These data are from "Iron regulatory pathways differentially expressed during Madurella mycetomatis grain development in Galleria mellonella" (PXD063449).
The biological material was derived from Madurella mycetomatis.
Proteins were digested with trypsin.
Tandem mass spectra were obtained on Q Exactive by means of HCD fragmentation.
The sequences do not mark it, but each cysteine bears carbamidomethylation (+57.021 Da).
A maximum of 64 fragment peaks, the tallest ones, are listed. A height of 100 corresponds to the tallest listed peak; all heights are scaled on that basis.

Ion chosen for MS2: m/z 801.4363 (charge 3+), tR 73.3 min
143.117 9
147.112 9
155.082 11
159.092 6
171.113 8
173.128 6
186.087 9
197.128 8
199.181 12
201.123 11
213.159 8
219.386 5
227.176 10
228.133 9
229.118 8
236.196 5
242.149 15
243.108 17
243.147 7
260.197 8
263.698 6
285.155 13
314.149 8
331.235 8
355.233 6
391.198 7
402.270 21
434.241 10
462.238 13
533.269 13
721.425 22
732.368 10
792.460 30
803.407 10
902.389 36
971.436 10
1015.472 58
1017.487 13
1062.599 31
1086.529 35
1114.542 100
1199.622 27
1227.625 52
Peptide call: ATEAEERDLVIIGGGVAGYVAAIK
Estimated probability: 90%
Modifications: none; Elemental formula: C106H176N28O35; Theoretical neutral mass: 2401.2853 Da; Mass error: +0.7 ppm; Explained intensity: 74%; Cleavages seen: 11 of 23; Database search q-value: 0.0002; Protein match: Dihydrolipoyl dehydrogenase (MMYC01_204952, A0A175W4E2); Residues: 35-58; Taxon: Madurella mycetomatis; Cleavage: one end was not made by the enzyme; Stretches of unproven order: A1-D8, G13-V16, G18-V20
Peak assignments: b10 (1114.542), b9 (1015.472), b11 (1227.625), b8 (902.389), y12 (1062.599), y8 (792.460), a11 (1199.622), y7 (721.425), y4 (402.270), VAA internal (242.149), IGGG internal (285.155), II-CO internal (199.181), DL-CO internal (201.123), b2-H2O (155.082), II internal (227.176), y1 (147.112), IGG internal (228.133), IG-CO internal (143.117), LV internal (213.159), IG internal (171.113), y2 (260.197), DL internal (229.118), y3 (331.235), VAGY internal (391.198), VAAI internal (355.233)